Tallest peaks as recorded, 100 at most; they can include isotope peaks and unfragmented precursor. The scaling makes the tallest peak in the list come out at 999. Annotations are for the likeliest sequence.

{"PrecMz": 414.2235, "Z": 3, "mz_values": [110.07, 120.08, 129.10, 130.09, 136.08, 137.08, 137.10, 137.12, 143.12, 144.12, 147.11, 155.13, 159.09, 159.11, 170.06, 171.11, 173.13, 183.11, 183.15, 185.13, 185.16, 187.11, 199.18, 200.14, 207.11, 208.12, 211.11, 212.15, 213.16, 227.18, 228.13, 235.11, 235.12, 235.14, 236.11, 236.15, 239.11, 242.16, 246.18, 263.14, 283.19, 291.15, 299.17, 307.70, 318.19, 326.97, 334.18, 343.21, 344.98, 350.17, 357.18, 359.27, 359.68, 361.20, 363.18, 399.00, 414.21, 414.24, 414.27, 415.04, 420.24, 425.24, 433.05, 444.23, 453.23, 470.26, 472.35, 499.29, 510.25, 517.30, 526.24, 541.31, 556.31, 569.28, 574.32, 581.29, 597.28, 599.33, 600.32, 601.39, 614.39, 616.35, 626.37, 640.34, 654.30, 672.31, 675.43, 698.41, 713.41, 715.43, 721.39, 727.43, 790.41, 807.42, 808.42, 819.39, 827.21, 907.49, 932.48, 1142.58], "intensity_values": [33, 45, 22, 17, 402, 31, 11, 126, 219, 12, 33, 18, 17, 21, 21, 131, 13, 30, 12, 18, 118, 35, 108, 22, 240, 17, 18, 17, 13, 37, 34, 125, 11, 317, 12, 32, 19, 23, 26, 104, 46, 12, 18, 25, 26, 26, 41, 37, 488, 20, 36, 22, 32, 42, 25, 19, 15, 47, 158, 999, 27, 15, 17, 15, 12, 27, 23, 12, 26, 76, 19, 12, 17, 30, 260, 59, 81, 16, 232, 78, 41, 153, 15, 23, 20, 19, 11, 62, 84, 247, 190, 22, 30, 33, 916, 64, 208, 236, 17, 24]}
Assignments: 155.13 -> y1 +K[Label:13C(6)15N(2)], 212.15 -> y2 +G, 283.19 -> y3 +A, 420.24 -> y4 +H, 517.30 -> y5 +P, 574.32 -> y6 +G, 721.39 -> y7 +F, 361.20 -> y7^2, 808.42 -> y8 +S, 907.49 -> y9 +V, 171.11 -> b2 +VA, 334.18 -> b3 +Y, 137.12 -> y1-H2O, 790.41 -> y8-H2O, 143.12 -> a2, 350.17 -> int(YVS), 363.18 -> int(GPHA), 110.07 -> imm. H, 120.08 -> imm. F, 136.08 -> imm. Y, 137.08 -> imm. Y M+1, 144.12 -> a2 M+1
Likeliest peptide: VAYVSFGPHAGK[Label:13C(6)15N(2)] - 99%
Modifications: a heavy SILAC label on K12; Chemical formula: C52[13C]6H85N13[15N]2O15; Theoretical neutral mass: 1239.6492 Da; Error: -0.4 ppm; Intensity explained: 36%; Bond coverage: 10 of 11; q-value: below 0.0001; Protein match: Large ribosomal subunit protein eL14 (RPL14, P50914); Observed mass: 1239.649 Da; Order not shown by the fragments: V1-A2

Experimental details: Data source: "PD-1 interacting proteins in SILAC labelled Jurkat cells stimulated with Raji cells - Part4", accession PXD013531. The specimen is from Homo sapiens. Conditions of this sample: strain: Jurkat T cells with heavy-labelled Raji B cells; material: PD-1-OST affinity-purified complexes from cell lysate; extract: Strep-Tactin affinity purification. The proteins were cleaved with trypsin. These spectra were measured on Orbitrap Fusion Lumos. Fragment peaks have been charge-reduced to 1+ wherever their charge could be determined.